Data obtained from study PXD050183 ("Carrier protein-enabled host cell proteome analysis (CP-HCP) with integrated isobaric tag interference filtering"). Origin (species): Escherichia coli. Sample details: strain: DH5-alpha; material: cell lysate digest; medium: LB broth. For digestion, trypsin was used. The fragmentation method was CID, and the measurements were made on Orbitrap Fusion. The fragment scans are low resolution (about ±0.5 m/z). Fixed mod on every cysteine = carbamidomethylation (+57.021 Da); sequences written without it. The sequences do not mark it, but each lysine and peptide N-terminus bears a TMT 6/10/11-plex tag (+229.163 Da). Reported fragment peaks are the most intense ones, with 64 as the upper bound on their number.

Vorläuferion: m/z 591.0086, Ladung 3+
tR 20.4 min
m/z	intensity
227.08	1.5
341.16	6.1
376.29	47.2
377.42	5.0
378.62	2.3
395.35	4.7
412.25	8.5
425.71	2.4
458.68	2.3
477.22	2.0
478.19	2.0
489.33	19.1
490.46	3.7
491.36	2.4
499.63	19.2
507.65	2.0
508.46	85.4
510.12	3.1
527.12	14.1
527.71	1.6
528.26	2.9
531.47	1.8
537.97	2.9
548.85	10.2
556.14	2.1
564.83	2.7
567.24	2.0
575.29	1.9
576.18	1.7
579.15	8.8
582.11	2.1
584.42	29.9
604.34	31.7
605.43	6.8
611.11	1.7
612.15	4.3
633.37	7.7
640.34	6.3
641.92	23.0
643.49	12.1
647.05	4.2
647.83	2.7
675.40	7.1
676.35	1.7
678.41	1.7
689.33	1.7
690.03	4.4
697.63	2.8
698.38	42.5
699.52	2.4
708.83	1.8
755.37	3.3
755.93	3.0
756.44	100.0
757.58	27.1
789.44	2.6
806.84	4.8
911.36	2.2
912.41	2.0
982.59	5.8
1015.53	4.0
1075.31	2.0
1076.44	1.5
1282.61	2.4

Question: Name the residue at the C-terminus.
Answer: Lysine (K)

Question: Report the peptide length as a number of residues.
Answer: Number of residues: 12.

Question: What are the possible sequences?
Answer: {"VQGEIPENADLK": "confident"}

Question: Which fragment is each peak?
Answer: y1 376.29; y2 489.33; y3 604.34; y4 675.40; y5 789.44; y5(2+) 395.35; y7 1015.53; y7(2+) 508.46; y8(2+) 564.83; b4 643.49; b5 756.44; b7 982.59; b8(2+) 548.85; b9(2+) 584.42; b10 1282.61; b10(2+) 641.92; b11(2+) 698.38; y7-H2O(2+) or y7-NH3(2+) 499.63; y1 isotope 377.42; y2 isotope 490.46; y3 isotope 605.43; y4 isotope 676.35; b5 isotope 757.58